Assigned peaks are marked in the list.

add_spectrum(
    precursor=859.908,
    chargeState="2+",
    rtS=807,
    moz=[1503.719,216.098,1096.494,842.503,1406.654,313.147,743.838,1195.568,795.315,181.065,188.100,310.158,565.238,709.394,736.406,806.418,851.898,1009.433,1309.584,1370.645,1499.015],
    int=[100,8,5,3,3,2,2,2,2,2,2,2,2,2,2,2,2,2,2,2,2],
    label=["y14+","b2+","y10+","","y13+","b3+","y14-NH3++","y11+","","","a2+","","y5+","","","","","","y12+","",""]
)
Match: SQPPNVSTITEEDSSK
Conf.: 90%
Other candidates: nothing close
Matched intensity: 88%; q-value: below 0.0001

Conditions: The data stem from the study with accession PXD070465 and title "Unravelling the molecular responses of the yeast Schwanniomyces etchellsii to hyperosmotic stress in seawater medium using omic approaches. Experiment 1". The sample: organism: Schwanniomyces etchellsii; strain: CECT 11406; material: yeast cells. The proteins had been digested by trypsin. Measurements were performed with TripleTOF 6600+ as the instrument.